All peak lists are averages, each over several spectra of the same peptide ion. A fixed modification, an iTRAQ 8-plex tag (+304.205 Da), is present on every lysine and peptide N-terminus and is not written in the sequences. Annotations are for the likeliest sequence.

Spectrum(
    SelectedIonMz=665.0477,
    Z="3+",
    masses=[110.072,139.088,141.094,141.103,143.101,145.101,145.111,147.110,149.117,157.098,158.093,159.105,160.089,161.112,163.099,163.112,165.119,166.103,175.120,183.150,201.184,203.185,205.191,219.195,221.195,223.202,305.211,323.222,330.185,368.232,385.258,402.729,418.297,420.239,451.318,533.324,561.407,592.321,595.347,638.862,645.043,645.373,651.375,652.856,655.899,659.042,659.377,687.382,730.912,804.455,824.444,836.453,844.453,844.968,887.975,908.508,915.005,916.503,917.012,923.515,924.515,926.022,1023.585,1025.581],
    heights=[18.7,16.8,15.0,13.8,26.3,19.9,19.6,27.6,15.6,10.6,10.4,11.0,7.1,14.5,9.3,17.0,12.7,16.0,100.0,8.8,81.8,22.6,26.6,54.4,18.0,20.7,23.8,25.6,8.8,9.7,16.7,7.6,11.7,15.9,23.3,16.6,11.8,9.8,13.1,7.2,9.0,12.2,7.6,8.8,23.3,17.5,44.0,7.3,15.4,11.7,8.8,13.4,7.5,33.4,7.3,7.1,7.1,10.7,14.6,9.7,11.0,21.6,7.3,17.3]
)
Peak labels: 175.120 = y1 +R | 385.258 = y3 +PI | 595.347 = y7(2+) | 652.856 = y8(2+) +D | 730.912 = y9(2+) +R | 418.297 = b1 +I | 533.324 = b2 +D | 804.455 = b4 +RD | 402.729 = b4(2+) | 158.093 = y1-NH3 | 368.232 = y3-NH3 | 844.968 = b9-NH3(2+) | 659.042 = prec-H2O(3+) | 659.377 = prec-NH3(3+) | 305.211 = intact tag
Potential peptides:
  IDRDEENKPIR, 0.99
PTMs: only the fixed ones
Backbone bonds with an ion: 6 of 10
Order not shown by the fragments: E5-K8, P9-I10

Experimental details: The biological source of the sample is Escherichia coli. Fragmentation | HCD.